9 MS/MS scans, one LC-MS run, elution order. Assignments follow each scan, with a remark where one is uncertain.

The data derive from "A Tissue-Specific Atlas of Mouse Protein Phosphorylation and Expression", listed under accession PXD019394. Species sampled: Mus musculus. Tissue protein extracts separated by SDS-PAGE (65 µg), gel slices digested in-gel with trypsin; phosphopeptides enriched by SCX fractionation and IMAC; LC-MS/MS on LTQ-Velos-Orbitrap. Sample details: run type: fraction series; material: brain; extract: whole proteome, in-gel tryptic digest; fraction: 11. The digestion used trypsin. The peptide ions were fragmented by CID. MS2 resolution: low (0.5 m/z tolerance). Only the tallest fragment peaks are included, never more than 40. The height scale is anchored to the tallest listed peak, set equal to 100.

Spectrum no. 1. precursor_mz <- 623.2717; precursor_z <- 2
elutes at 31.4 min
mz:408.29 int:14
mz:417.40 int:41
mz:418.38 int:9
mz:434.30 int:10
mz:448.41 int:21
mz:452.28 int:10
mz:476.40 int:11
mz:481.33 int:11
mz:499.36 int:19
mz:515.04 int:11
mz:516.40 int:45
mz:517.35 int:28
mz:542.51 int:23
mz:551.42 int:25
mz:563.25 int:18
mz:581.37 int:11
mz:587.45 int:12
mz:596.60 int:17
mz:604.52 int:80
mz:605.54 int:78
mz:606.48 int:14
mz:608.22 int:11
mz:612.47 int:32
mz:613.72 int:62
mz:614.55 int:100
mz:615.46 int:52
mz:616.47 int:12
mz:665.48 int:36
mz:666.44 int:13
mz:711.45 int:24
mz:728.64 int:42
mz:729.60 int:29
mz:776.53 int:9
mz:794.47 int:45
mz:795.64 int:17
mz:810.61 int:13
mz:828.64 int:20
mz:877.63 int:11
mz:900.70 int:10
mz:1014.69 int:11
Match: SGSGYEGSTSWK
Certainty: high, 90%
Alternatives: -
Share of listed intensity explained: 29% | Order taken from the database: S1-G2, G4-Y5, S8-K12
Ions assigned:
434.30	b5-H2O
452.28	b5
551.42	y10++
563.25	b6-H2O
581.37	b6
608.22	y5
614.55	parent-H2O++
665.48	y6
666.44	y6 13C
794.47	y7
795.64	y7 13C
1014.69	y9

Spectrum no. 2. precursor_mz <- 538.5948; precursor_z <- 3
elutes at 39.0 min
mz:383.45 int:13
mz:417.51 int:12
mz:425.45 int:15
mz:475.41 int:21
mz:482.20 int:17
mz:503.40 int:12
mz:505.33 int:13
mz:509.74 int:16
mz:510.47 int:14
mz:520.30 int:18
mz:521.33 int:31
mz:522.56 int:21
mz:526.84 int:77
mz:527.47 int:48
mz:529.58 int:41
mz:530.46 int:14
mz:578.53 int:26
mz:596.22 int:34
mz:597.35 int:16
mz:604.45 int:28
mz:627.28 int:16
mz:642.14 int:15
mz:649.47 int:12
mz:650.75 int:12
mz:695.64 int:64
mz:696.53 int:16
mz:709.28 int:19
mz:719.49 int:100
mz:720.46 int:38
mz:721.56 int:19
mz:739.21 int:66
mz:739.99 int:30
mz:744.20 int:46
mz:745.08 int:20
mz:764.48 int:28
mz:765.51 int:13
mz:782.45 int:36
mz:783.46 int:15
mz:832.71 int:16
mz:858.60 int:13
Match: HSAEGNWIDEATKR
Certainty: very high, 99%
Alternatives: -
Share of listed intensity explained: 37% | Order taken from the database: A3-G5, A11-R14
Ions assigned:
475.41	y4
482.20	b5
596.22	b6
597.35	b6 13C
604.45	y5
695.64	y12++
719.49	y6
739.21	y13++
782.45	b7
783.46	b7 13C

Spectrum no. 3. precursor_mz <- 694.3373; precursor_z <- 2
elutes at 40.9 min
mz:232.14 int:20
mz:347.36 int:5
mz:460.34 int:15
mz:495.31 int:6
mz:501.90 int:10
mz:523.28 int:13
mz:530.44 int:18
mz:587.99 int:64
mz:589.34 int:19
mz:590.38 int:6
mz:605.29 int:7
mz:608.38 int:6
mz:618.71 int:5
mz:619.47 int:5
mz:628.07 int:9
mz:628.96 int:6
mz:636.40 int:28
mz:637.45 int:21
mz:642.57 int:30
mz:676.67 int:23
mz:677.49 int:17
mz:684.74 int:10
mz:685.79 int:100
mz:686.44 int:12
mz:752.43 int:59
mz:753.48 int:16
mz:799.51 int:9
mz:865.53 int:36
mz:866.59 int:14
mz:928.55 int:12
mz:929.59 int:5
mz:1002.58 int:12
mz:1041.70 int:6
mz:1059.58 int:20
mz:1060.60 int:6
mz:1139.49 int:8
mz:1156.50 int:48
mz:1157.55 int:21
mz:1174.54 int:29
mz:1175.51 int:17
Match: no reliable match

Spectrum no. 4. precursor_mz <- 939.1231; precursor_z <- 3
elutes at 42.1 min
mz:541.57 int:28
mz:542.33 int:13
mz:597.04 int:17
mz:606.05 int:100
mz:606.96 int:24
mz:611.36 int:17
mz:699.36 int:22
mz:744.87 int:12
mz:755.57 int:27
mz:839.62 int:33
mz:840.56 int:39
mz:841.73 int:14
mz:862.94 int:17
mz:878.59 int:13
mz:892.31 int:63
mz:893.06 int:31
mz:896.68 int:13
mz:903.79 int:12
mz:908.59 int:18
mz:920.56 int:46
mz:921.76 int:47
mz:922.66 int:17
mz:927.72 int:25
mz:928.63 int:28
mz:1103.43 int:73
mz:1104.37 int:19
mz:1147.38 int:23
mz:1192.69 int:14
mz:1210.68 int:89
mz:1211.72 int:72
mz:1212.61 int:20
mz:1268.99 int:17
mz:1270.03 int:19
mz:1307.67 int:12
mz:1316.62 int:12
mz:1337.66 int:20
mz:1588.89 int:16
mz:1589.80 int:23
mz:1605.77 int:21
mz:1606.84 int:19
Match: AAHDESPGNNVVDISVPPTTDGQRPNK
Certainty: low, 60%
Alternatives: -
Ions assigned:
606.05	y11++
611.36	b6
699.36	y6
744.87	b15-H2O++
755.57	y14++
862.94	y16++
1103.43	y21++
1192.69	y11-H2O
1210.68	y11
1211.72	y11 13C
1268.99	y24++ or b25-H2O++
1605.77	b16
1606.84	b16 13C

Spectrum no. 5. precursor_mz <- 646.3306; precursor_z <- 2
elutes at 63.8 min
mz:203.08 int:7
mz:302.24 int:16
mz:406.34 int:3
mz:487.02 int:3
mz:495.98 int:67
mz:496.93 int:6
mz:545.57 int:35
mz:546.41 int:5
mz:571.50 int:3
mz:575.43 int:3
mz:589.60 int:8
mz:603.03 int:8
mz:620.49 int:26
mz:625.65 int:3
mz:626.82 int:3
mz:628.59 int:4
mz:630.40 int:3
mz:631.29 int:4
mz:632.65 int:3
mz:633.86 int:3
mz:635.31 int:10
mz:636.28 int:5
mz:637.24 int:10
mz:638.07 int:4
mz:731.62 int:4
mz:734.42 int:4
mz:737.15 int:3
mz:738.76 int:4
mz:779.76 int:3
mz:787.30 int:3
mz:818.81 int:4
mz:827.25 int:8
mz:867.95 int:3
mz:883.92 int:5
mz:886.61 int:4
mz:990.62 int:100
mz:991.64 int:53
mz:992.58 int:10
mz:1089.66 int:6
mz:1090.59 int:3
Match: MAVPTC[Carbamidomethyl]LLQMK
Certainty: low, 55%
Alternatives: -
Ions assigned:
203.08	b2
302.24	b3
406.34	y3
495.98	y8++
545.57	y9++
637.24	parent-H2O++
886.61	b8
990.62	y8
991.64	y8 13C
1089.66	y9
1090.59	y9 13C

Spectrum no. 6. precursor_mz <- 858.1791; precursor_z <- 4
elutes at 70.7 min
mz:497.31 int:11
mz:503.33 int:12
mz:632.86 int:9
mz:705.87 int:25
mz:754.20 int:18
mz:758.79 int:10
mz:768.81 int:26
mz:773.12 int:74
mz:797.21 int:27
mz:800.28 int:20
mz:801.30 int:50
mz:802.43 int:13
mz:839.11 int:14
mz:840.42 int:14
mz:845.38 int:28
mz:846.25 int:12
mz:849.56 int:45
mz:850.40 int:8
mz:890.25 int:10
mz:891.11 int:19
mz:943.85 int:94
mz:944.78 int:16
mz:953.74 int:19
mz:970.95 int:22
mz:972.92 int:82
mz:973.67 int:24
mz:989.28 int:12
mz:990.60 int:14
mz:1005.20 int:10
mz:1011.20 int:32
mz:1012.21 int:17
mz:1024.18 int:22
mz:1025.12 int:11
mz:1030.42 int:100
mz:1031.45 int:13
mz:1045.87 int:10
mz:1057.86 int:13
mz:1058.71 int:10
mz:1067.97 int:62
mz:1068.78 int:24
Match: unidentified

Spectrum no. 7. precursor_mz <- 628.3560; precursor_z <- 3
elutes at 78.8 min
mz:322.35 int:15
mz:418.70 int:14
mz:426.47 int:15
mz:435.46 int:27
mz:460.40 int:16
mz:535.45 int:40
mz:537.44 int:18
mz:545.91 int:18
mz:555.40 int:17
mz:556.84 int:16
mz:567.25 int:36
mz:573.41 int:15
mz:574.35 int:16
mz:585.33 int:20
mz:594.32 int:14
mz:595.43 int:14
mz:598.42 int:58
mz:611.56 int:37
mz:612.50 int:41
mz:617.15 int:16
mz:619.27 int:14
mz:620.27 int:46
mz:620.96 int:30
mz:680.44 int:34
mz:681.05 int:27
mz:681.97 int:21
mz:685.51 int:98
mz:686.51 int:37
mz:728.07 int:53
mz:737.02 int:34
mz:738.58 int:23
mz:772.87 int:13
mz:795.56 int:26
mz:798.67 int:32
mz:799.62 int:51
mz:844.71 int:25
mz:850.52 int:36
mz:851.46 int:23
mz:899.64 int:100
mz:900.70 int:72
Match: none found

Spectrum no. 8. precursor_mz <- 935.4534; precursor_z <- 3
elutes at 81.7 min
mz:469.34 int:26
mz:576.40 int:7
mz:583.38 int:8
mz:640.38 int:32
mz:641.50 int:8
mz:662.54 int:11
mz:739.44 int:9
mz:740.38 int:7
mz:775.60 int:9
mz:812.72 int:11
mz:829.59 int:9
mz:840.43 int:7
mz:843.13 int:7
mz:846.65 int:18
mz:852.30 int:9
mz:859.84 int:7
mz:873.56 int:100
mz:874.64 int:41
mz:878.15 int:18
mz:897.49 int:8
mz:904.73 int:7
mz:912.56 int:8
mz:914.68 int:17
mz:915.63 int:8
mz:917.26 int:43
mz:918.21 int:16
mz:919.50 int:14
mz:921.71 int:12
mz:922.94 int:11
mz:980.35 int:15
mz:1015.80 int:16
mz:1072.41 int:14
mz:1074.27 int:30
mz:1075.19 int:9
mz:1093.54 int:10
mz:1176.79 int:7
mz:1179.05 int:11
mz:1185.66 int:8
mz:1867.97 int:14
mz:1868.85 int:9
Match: TTFVNVIASGQFNEDMIPTVGFNM[Oxidation]R
Certainty: high, 90%
Alternatives: -
Share of listed intensity explained: 46% | Order taken from the database: T1-V4, N5-V6, S9-D15, F22-R25
Ions assigned:
469.34	y8++
583.38	y4
640.38	y5
641.50	y5 13C
662.54	b6
739.44	y6
775.60	b7
812.72	b15++
829.59	b8-NH3
840.43	y7
846.65	b8
878.15	b16++
919.50	y8-H2O
980.35	y17++
1015.80	y18++
1072.41	y19++
1074.27	b20-H2O++
1179.05	y21++
1867.97	b17
1868.85	b17 13C

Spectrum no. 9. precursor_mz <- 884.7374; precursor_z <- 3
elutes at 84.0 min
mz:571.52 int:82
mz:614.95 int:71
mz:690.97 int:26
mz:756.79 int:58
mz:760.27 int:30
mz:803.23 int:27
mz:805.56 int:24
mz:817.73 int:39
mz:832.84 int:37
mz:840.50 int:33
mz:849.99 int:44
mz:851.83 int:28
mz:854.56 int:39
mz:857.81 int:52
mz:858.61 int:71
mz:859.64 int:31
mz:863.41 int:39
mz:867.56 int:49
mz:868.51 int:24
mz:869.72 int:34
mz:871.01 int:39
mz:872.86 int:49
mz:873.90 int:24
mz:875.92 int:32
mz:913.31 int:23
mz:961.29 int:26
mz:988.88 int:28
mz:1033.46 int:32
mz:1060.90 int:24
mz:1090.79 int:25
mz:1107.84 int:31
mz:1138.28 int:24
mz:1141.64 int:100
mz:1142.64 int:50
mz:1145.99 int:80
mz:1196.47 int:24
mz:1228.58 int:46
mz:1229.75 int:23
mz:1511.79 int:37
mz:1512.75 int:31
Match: MVMPSWFDLM[Oxidation]GLSPDAPEDEAGIK
Certainty: moderate, 80%
Alternatives: M[Oxidation]VMPSWFDLMGLSPDAPEDEAGIK, very low, 5%
Localization is not certain.
Ions assigned, assuming the first:
571.52	y11++
614.95	y12++
690.97	y14-H2O++
756.79	b13++
858.61	y8
859.64	y8 13C
961.29	y18++
1141.64	y11
1142.64	y11 13C
1145.99	y21++
1228.58	y12
1229.75	y12 13C
1511.79	b13
1512.75	b13 13C